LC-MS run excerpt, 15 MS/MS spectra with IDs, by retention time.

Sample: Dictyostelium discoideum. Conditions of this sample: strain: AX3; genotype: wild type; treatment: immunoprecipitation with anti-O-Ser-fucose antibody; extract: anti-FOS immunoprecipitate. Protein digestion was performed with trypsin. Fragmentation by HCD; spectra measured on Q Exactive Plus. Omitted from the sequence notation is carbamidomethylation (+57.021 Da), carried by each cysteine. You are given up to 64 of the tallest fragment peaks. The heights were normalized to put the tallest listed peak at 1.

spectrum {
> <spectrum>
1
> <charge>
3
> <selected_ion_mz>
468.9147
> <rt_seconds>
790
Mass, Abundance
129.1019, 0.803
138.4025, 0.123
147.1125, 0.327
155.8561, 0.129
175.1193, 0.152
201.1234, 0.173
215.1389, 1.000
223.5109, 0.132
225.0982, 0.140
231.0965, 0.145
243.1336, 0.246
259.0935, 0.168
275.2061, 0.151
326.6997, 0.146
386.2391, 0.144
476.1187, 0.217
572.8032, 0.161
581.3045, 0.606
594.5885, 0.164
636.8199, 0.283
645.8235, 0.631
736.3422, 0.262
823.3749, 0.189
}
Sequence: IEEIEEEKEKK as its M+1 isotope
Confidence in the match: fairly high
Share of listed intensity explained: 69%
From protein: Heat shock cognate 90 kDa protein (hspD, P54651)
Observed mass: 1403.722 Da (M+1 peak)
Fragment assignments: y1 = 147.11, y2 = 275.21, y9^2 = 581.30, y10^2 = 645.82, b2 = 243.13, y1-H2O = 129.10, y3-H2O = 386.24, y10-H2O^2 = 636.82, a2 = 215.14, internal EE-CO = 231.10, internal EE = 259.09

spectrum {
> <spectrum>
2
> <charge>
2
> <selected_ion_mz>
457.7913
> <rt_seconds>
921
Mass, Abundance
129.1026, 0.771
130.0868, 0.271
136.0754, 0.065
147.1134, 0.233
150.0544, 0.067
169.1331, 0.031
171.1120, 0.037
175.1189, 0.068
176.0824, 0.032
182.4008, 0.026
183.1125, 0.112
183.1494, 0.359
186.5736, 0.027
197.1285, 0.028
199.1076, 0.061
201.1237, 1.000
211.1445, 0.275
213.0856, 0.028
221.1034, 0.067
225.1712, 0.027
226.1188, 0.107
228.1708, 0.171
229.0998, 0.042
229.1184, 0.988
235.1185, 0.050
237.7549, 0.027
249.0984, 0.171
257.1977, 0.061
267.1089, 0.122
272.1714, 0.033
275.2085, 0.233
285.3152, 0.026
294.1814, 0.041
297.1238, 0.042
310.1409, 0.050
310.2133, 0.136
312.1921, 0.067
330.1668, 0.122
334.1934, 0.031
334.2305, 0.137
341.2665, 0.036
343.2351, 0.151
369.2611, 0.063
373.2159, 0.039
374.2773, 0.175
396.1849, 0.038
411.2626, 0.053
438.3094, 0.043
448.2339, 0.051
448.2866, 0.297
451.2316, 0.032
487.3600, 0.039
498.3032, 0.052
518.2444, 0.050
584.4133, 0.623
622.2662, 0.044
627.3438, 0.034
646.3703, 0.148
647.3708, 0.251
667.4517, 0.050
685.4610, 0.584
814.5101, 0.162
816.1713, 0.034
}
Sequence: VETPIVKK as its M+1 isotope
Confidence in the match: high
Share of listed intensity explained: 77%
From protein: RCR-type E3 ubiquitin transferase (DDB_G0284853, Q54P29)
Observed mass: 913.568 Da (M+1 peak)
Fragment assignments: y1 = 147.11, y2 = 275.21, y3 = 374.28, y4 = 487.36, y5 = 584.41, y6 = 685.46, y6^2 = 343.24, y7 = 814.51, b2 = 229.12, b3 = 330.17, y1-H2O = 129.10, y1-NH3 = 130.09, y2-H2O = 257.20, y6-H2O = 667.45, y6-H2O^2 = 334.23, a2 = 201.12, precursor-H2O^2 = 448.29, internal TP-CO = 171.11, internal PI-CO = 183.15, internal TP = 199.11, internal PI = 211.14, internal VK = 228.17, internal TPI-H2O = 294.18, internal PIV = 310.21, internal TPI = 312.19, internal TPIV = 411.26, internal PIVK = 438.31

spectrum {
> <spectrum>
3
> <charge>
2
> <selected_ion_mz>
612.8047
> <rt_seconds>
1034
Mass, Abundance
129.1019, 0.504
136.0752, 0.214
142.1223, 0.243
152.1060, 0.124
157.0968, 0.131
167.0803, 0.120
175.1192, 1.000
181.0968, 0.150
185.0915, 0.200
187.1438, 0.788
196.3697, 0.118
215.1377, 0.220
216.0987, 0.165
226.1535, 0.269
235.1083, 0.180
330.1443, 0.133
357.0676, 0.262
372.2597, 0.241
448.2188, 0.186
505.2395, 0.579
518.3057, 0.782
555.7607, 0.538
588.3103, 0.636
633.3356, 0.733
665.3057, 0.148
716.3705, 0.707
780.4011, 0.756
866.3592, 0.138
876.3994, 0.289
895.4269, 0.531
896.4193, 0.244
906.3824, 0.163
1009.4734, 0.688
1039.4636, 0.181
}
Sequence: LTNDFDTNKR as its M+1 isotope
Confidence in the match: high
Share of listed intensity explained: 56%
From protein: Small ribosomal subunit protein eS17 (rps17, P42520)
Observed mass: 1223.595 Da (M+1 peak)
Fragment assignments: y1 = 175.12, y4 = 518.31, y5 = 633.34, y6 = 780.40, y7 = 895.43, y7^2 = 448.22, y8 = 1009.47, y8^2 = 505.24, y9^2 = 555.76, b2 = 215.14, a2 = 187.14, internal TN = 216.10

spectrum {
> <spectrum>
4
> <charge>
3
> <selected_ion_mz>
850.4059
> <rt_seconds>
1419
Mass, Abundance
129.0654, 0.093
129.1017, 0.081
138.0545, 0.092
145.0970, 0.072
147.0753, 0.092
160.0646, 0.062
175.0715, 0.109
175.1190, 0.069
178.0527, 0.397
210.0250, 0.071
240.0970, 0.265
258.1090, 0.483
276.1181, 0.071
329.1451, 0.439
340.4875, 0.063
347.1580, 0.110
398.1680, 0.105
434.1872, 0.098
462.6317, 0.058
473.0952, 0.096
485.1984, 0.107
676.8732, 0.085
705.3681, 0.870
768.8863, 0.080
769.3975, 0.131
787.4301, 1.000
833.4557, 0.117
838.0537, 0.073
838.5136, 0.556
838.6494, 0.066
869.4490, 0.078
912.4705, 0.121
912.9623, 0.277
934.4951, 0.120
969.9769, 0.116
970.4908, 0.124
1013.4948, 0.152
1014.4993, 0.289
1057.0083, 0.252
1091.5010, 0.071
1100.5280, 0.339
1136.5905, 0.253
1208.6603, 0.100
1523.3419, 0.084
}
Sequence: SSTASSSDSSLNNTATTTKPTQFGR as its M+3 isotope
Confidence in the match: high
Share of listed intensity explained: 47%
From protein: Pleckstrin domain-containing protein (gxcS, Q54VX2)
Observed mass: 2548.196 Da (M+3 peak)
Fragment assignments: y1 = 175.12, y6 = 705.37, y7 = 833.46, y8 = 934.50, y10 = 1136.59, y14^2 = 768.89, y17^2 = 912.47, y18^2 = 969.98, y19^2 = 1013.49, y20^2 = 1057.01, y21^2 = 1100.53, b2 = 175.07, b3 = 276.12, b4 = 347.16, b5 = 434.19, y21-H2O^2 = 1091.50, b3-H2O = 258.11, b4-H2O = 329.15, a2 = 147.08

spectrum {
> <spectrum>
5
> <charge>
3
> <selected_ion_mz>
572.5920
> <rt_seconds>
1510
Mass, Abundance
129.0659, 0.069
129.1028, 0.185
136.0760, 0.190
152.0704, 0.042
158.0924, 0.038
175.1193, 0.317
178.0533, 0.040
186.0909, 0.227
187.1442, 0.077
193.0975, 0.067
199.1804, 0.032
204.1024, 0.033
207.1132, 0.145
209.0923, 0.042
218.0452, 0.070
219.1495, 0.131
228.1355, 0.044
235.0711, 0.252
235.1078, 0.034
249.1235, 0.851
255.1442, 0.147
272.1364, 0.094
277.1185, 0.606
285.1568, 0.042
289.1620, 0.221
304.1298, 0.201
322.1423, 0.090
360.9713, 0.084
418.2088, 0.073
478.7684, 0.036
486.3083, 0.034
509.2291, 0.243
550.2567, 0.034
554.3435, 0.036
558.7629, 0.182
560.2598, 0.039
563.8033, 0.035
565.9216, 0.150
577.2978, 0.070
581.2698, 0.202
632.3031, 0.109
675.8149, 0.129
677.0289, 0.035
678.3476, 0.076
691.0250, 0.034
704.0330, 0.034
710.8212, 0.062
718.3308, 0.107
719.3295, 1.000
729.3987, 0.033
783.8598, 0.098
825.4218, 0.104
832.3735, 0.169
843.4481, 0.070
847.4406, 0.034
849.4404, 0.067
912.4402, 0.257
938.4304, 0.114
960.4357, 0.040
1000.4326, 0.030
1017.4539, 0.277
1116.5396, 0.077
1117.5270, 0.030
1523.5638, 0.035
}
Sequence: FESSFVGQNHYENR as its M+2 isotope
Confidence in the match: high
Share of listed intensity explained: 68%
From protein: V-type proton ATPase subunit B (vatB, Q76NU1)
Observed mass: 1714.754 Da (M+2 peak)
Fragment assignments: y1 = 175.12, y2 = 289.16, y3 = 418.21, y4 = 581.27, y5 = 718.33, y6 = 832.37, y7 = 960.44, y8 = 1017.45, y8^2 = 509.23, y9 = 1116.54, y9^2 = 558.76, y10^2 = 632.30, y11^2 = 675.81, y12^2 = 719.33, y13^2 = 783.86, b2 = 277.12, y1-NH3 = 158.09, y2-NH3 = 272.14, y8-NH3 = 1000.43, y9-NH3^2 = 550.26, y12-NH3^2 = 710.82, a2 = 249.12, precursor-H2O^3 = 565.92, internal SF-CO = 207.11, internal SF = 235.11, internal VGQ = 285.16, internal SSF-H2O = 304.13, internal SSF = 322.14, Y immonium = 136.08

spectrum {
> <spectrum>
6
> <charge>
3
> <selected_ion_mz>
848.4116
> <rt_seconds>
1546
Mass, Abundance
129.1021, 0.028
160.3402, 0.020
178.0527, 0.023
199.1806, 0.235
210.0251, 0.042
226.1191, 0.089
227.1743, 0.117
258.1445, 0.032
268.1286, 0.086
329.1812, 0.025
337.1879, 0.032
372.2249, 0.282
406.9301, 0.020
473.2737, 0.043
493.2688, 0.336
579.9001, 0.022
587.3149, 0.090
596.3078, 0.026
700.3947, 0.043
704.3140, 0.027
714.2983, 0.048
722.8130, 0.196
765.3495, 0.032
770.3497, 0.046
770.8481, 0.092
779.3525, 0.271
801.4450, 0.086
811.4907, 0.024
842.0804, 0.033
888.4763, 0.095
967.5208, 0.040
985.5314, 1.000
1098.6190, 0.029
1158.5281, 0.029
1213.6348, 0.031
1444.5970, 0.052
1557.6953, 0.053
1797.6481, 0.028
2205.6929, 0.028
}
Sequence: ILSQM(ox)HSSSNNNDLPSTLNTPQK as its M+1 isotope
Confidence in the match: fairly high
Share of listed intensity explained: 89%
From protein: RCR-type E3 ubiquitin transferase (DDB_G0284853, Q54P29)
Observed mass: 2542.213 Da (M+1 peak)
Fragment assignments: y3 = 372.22, y4 = 473.27, y5 = 587.31, y6 = 700.39, y7 = 801.45, y8 = 888.48, y9 = 985.53, y9^2 = 493.27, y10 = 1098.62, y11 = 1213.63, y21^2 = 1158.53, b2 = 227.17, b13 = 1444.60, b13^2 = 722.81, b14 = 1557.70, b14^2 = 779.35, y1-H2O = 129.10, y2-NH3 = 258.14, y9-H2O = 967.52, b13-NH3^2 = 714.30, b14-H2O^2 = 770.35, b14-NH3^2 = 770.85, a2 = 199.18, precursor-H2O^3 = 842.08, internal PQ = 226.12, internal LSQ = 329.18

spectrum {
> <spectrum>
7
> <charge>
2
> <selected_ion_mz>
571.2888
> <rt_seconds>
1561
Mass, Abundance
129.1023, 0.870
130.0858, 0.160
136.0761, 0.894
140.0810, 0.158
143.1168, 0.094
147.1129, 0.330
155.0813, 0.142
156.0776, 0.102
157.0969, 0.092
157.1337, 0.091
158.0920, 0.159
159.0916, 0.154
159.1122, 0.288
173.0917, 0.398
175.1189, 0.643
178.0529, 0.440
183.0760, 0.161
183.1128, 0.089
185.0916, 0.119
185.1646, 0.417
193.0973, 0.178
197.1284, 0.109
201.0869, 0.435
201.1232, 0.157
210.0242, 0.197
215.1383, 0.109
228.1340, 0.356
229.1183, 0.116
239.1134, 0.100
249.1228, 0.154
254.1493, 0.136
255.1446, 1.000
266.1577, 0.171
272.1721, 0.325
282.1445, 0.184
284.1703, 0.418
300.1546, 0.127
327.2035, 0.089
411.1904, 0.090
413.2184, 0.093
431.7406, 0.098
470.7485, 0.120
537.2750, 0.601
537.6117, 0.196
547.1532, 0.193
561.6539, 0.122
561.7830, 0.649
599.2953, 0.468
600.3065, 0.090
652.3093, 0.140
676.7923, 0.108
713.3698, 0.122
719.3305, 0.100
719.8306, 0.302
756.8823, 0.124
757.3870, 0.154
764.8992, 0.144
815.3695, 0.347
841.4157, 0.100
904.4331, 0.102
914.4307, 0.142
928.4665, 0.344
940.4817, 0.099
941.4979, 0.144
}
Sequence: EAVEIWEHK as its M+1 isotope
Confidence in the match: high
Share of listed intensity explained: 32%
From protein: Secreted protein A (p17, O77257)
Observed mass: 1140.563 Da (M+1 peak)
Fragment assignments: y1 = 147.11, y2 = 284.17, y3 = 413.22, y4 = 599.30, y6 = 841.42, y7 = 940.48, y7^2 = 470.75, b2 = 201.09, b3 = 300.15, y1-H2O = 129.10, y1-NH3 = 130.09, b2-H2O = 183.08, b3-H2O = 282.14, b4-H2O = 411.19, a2 = 173.09, precursor-H2O^2 = 561.78, W immonium = 159.09

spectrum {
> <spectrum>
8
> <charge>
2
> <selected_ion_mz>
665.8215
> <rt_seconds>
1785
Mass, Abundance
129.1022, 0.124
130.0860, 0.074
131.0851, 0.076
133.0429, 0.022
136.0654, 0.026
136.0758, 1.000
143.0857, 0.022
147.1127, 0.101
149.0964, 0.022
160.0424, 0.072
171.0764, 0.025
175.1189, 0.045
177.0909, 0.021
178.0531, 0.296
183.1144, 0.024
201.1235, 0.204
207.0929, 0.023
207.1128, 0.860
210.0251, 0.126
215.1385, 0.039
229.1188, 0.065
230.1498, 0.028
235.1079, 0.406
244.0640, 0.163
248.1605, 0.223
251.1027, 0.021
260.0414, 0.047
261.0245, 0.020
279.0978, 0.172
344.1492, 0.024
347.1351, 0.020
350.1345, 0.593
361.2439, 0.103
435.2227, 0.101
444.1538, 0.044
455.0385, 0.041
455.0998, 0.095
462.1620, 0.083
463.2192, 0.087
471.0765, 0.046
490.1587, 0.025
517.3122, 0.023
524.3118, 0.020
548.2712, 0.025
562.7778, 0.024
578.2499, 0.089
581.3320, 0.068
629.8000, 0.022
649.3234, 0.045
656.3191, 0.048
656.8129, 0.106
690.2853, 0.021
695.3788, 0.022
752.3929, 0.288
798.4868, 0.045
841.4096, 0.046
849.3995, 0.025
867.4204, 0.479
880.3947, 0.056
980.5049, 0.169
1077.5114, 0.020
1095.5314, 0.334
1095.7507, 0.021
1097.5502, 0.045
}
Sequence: AYDIDGNGYITK as its M+1 isotope
Confidence in the match: high
Share of listed intensity explained: 77%
From protein: Recoverin family protein DDB_G0274781 (DDB_G0274781, Q86A72)
Observed mass: 1329.628 Da (M+1 peak)
Fragment assignments: y1 = 147.11, y2 = 248.16, y3 = 361.24, y4 = 524.31, y5 = 581.33, y6 = 695.38, y7 = 752.39, y8 = 867.42, y9 = 980.50, y10 = 1095.53, y10^2 = 548.27, y11^2 = 629.80, b2 = 235.11, b3 = 350.13, b4 = 463.22, b5 = 578.25, y1-H2O = 129.10, y1-NH3 = 130.09, y2-H2O = 230.15, y10-H2O = 1077.51, a2 = 207.11, a4 = 435.22, precursor-H2O^2 = 656.32, precursor-NH3^2 = 656.81, internal DI-CO = 201.12, internal IT = 215.14, internal DI = 229.12, internal YD-CO = 251.10, internal YD = 279.10, Y immonium = 136.08

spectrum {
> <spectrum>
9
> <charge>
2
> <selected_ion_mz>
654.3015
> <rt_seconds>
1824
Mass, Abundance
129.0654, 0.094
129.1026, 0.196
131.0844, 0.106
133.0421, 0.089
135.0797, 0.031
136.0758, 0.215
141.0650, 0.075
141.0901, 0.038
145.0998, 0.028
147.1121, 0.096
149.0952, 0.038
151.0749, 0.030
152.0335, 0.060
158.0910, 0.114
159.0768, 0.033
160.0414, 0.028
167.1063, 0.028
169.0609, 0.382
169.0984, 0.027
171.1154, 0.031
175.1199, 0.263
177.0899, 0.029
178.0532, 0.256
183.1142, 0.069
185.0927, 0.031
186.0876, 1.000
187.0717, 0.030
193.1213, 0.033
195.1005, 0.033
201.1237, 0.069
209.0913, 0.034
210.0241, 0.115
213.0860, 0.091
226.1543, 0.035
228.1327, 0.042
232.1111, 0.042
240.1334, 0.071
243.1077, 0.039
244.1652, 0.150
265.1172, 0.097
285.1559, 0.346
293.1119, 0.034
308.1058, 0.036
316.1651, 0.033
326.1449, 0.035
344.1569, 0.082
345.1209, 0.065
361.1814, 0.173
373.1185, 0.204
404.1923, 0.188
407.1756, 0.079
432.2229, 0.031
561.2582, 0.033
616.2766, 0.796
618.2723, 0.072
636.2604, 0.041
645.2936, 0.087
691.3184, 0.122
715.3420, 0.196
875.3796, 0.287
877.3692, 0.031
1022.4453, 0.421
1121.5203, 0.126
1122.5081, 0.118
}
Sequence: GQVFCVPDCPK as its M+1 isotope
Confidence in the match: high
Share of listed intensity explained: 66%
From protein: Spore coat protein SP85 (pspB, P54704)
Observed mass: 1306.588 Da (M+1 peak)
Fragment assignments: y1 = 147.11, y2 = 244.17, y3 = 404.19, y5 = 616.28, y6 = 715.34, y7 = 875.38, y8 = 1022.45, y9 = 1121.52, y9^2 = 561.26, b2 = 186.09, b3 = 285.16, b4 = 432.22, b6 = 691.32, y1-H2O = 129.10, y2-H2O = 226.15, b2-NH3 = 169.06, a2 = 158.09, precursor-NH3^2 = 645.29, internal PD-CO = 185.09, internal PD = 213.09, internal QV = 228.13, internal FC = 308.11, internal PDC = 373.12, internal VFC = 407.18, C(cam) immonium = 133.04

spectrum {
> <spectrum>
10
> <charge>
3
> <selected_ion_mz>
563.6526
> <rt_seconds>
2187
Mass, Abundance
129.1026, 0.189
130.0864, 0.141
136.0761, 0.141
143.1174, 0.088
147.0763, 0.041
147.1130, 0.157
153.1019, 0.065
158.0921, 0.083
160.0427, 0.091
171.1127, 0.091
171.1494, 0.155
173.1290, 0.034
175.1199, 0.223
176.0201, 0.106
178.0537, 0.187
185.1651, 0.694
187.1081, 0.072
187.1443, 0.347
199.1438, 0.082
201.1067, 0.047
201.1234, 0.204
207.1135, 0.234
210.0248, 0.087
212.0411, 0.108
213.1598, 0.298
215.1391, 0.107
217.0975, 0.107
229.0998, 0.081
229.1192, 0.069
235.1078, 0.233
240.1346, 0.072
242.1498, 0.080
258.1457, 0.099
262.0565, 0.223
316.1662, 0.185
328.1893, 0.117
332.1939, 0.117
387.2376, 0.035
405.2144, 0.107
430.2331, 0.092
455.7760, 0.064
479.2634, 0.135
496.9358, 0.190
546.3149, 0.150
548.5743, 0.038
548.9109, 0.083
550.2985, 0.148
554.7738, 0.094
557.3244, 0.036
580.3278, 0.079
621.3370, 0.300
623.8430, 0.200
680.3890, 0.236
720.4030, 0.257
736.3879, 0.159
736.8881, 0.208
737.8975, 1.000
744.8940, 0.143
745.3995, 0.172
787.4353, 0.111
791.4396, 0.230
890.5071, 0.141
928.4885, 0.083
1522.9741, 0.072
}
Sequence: LVDLSTIGDRETIVR as its M+2 isotope
Confidence in the match: high
Share of listed intensity explained: 32%
Observed mass: 1687.936 Da (M+2 peak)
Fragment assignments: y1 = 175.12, y6^2 = 387.24, y10^2 = 580.33, y11^2 = 623.84, y12^2 = 680.39, y13^2 = 737.90, y14^2 = 787.44, b2 = 213.16, b3 = 328.19, y1-NH3 = 158.09, y8-NH3 = 928.49, a2 = 185.17

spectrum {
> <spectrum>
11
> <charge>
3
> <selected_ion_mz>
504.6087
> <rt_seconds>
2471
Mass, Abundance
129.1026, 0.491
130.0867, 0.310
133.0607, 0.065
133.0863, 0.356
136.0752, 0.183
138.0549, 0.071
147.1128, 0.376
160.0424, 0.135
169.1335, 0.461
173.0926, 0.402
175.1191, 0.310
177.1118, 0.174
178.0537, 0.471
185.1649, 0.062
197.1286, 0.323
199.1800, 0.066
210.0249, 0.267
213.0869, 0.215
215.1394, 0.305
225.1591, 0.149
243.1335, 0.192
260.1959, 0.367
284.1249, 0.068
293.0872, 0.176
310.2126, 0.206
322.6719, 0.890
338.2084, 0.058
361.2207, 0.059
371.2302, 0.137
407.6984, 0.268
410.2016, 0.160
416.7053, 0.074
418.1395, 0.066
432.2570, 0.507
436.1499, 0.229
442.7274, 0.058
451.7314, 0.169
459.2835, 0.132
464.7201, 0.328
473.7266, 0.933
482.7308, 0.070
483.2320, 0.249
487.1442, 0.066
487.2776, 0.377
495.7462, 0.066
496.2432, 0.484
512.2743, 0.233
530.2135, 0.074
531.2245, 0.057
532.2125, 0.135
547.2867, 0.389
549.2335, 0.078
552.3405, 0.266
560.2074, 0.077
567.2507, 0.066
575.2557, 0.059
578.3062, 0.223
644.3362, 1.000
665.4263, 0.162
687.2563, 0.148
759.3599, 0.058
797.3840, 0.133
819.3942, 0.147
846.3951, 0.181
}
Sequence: EILPVLSDPDASVR as its M+1 isotope
Confidence in the match: high
Share of listed intensity explained: 34%
From protein: Transportin (tnpo, Q55CQ7)
Observed mass: 1510.804 Da (M+1 peak)
Fragment assignments: y1 = 175.12, y3 = 361.22, y4 = 432.26, y5 = 547.29, y6 = 644.34, y6^2 = 322.67, y7 = 759.36, y8 = 846.40, y11^2 = 578.31, b2 = 243.13, b5 = 552.34, b6 = 665.43, b3-H2O = 338.21, a2 = 215.14, internal PDA = 284.12, internal LPV = 310.21, internal PVLSD = 512.27

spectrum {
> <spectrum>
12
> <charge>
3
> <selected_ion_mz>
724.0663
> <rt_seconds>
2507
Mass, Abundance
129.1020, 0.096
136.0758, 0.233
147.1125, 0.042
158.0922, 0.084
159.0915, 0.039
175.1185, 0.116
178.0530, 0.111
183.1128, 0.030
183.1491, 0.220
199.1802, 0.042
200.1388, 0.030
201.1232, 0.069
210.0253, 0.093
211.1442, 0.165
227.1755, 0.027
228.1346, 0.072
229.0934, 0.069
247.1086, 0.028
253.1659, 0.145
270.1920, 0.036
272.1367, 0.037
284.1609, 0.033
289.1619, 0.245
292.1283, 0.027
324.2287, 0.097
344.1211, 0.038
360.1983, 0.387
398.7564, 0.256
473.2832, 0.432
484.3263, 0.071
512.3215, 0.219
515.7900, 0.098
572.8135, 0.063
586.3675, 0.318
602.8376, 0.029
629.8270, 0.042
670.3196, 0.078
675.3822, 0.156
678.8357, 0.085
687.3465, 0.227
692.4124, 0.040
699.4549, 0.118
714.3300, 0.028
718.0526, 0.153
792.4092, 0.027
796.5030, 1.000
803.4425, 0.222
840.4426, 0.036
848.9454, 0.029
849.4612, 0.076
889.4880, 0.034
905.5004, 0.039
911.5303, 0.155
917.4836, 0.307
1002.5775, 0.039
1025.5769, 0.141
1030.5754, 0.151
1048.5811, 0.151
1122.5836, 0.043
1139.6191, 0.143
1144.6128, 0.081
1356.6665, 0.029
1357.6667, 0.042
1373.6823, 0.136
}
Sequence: LRIEYQNLNNDPLLLAGGR as its M+1 isotope
Confidence in the match: high
Share of listed intensity explained: 88%
From protein: RCR-type E3 ubiquitin transferase (DDB_G0284853, Q54P29)
Observed mass: 2169.177 Da (M+1 peak)
Fragment assignments: y1 = 175.12, y3 = 289.16, y4 = 360.20, y5 = 473.28, y6 = 586.37, y7 = 699.45, y8 = 796.50, y8^2 = 398.76, y9 = 911.53, y10 = 1025.58, y11 = 1139.62, b2 = 270.19, b4 = 512.32, b5 = 675.38, b6 = 803.44, b7 = 917.48, b8 = 1030.58, b8^2 = 515.79, b9 = 1144.61, b9^2 = 572.81, b10^2 = 629.83, b11 = 1373.68, b11^2 = 687.35, b13^2 = 792.41, b14^2 = 848.95, b15^2 = 905.50, y1-NH3 = 158.09, y3-NH3 = 272.14, y11-NH3 = 1122.58, b2-NH3 = 253.17, b11-NH3 = 1356.67, b11-NH3^2 = 678.84, b14-NH3^2 = 840.44, a4 = 484.33, a7 = 889.49, a8 = 1002.58, precursor-NH3^3 = 718.05, internal PL-CO = 183.15, internal LL-CO = 199.18, internal NL-CO = 200.14, internal PL = 211.14, internal LL = 227.18, internal NL = 228.13, internal NN = 229.09, internal YQ = 292.13, internal PLL = 324.23, internal NND = 344.12, Y immonium = 136.08, b11-NH3 13C = 1357.67

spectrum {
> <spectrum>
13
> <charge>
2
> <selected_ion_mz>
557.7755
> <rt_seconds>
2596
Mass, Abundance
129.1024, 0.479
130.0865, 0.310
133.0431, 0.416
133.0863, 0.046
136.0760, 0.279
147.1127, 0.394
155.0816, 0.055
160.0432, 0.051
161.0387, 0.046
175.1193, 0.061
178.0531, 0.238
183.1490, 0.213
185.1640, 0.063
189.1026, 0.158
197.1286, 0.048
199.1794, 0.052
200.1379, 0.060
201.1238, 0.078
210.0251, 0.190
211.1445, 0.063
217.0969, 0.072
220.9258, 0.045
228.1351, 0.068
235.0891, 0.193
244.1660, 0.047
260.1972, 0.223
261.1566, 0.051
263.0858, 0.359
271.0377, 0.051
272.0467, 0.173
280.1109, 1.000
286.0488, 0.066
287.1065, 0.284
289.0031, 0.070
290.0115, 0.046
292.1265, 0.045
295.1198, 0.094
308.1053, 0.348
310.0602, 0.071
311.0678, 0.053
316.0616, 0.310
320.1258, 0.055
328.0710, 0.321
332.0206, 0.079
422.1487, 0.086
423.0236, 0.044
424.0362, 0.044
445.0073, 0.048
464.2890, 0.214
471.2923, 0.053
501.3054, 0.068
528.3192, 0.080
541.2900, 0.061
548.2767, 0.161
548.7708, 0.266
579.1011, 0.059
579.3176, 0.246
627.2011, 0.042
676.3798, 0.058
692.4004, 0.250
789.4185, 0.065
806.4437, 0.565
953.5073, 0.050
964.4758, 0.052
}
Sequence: CFNLDGFIK as its M+1 isotope
Confidence in the match: high
Share of listed intensity explained: 53%
From protein: Spore coat protein SP87 (pspD, P54643)
Observed mass: 1113.536 Da (M+1 peak)
Fragment assignments: y1 = 147.11, y2 = 260.20, y4 = 464.29, y5 = 579.32, y6 = 692.40, y7 = 806.44, y8 = 953.51, b2 = 308.11, b3 = 422.15, y1-H2O = 129.10, y1-NH3 = 130.09, y7-NH3 = 789.42, a1 = 133.04, a2 = 280.11, precursor-H2O^2 = 548.28, precursor-NH3^2 = 548.77, internal NL-CO = 200.14, internal NL = 228.14, internal DGF = 320.13

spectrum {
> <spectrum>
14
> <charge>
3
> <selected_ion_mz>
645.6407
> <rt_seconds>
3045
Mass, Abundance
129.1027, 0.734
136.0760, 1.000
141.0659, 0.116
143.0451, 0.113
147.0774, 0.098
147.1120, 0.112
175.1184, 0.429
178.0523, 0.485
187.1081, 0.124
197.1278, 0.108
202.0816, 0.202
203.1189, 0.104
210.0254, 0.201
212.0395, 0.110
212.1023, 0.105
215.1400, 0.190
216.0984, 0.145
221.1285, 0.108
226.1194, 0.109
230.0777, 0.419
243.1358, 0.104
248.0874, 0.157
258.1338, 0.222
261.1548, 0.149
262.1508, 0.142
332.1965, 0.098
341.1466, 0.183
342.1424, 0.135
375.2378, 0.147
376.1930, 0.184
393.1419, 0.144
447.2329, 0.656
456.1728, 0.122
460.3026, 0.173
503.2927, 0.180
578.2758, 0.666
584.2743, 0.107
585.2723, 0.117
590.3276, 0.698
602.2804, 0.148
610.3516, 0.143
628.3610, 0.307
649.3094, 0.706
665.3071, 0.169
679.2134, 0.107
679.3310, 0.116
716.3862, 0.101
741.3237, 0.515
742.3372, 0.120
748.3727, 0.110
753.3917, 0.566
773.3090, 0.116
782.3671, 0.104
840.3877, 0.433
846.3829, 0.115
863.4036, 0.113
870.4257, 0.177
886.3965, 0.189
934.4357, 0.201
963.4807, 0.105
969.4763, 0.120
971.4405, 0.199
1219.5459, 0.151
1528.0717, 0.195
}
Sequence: IEGSNTITFMVDM(ox)FANK as its M+1 isotope
Confidence in the match: high
Share of listed intensity explained: 22%
From protein: Large ribosomal subunit protein uL23 (rpl23a, Q54BQ3)
Observed mass: 1933.900 Da (M+1 peak)
Fragment assignments: y1 = 147.11, y2 = 261.15, y3 = 332.20, y6 = 741.32, y7 = 840.39, y8 = 971.44, y10 = 1219.55, y15^2 = 846.38, b2 = 243.14, b6 = 602.28, b9 = 963.48, y1-H2O = 129.10, b6-H2O = 584.27, a2 = 215.14, b6-H2O 13C = 585.27

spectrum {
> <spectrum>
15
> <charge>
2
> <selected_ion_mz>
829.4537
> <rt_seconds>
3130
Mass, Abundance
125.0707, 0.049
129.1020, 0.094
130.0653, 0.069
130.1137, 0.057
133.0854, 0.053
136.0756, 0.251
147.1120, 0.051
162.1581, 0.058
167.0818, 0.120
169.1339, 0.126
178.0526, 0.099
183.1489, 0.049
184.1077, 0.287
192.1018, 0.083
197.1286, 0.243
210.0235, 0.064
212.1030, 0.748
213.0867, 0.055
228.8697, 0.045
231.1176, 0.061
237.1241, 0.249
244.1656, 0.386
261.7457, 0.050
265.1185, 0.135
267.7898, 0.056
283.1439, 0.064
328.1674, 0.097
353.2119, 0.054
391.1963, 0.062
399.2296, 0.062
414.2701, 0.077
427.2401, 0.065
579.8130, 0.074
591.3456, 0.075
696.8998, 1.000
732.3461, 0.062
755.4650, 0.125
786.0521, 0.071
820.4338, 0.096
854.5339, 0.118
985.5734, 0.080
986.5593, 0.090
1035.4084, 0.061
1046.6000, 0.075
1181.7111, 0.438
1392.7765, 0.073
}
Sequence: YTPNPVMVIIDVAPK as its M+1 isotope
Confidence in the match: high
Share of listed intensity explained: 69%
From protein: 26S proteasome non-ATPase regulatory subunit 7 (psmD7, Q54WI8)
Observed mass: 1656.893 Da (M+1 peak)
Fragment assignments: y1 = 147.11, y2 = 244.17, y4 = 414.27, y7 = 755.47, y8 = 854.53, y9 = 985.57, y11^2 = 591.35, y13 = 1392.78, y13^2 = 696.90, b2 = 265.12, y1-H2O = 129.10, a2 = 237.12, precursor-NH3^2 = 820.43, internal PV-CO = 169.13, internal PN-CO = 184.11, internal PV = 197.13, internal PN = 212.10, internal VM = 231.12, internal PVM = 328.17, internal PVMV = 427.24, Y immonium = 136.08